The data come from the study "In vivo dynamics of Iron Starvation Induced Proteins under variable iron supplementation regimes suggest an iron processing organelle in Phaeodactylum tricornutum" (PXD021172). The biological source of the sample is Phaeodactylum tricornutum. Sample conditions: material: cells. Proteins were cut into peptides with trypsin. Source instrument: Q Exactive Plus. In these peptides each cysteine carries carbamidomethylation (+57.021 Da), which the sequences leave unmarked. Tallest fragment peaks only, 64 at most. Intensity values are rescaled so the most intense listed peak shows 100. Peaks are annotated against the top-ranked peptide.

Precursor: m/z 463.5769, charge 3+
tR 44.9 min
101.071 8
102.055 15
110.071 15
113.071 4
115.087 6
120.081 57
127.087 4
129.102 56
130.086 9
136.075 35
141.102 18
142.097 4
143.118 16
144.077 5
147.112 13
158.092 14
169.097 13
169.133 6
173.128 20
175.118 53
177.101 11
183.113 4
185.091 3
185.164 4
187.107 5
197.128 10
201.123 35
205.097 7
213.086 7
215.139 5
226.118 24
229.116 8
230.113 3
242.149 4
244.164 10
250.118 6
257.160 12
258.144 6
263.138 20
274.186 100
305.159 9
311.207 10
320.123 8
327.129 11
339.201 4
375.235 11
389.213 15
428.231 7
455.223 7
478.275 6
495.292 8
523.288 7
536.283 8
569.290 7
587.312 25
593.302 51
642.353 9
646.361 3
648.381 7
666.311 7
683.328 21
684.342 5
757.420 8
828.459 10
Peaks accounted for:
120.08  imm F
158.09  y1-NH3
175.12  y1
177.10  internal GF-CO
185.09  internal PD-CO
201.12  a2
205.10  internal GF
213.09  internal PD
229.12  b2
257.16  y2-NH3
274.19  y2
320.12  internal GFD
327.13  internal PDN
339.20  b3-H2O
389.21  y3
455.22  internal KPDN
536.28  y4
569.29  b5
593.30  y5
666.31  b6-NH3
683.33  b6
Rank 1: DLKPDNIGFDVR 99%
Modifications: none; Elemental formula: C61H97N17O20; Monoisotopic mass: 1387.7096 Da; Error: -0.5 ppm; Share of listed intensity explained: 49%; Cleavages seen: 8 of 11; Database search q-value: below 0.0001; Taxon: Phaeodactylum tricornutum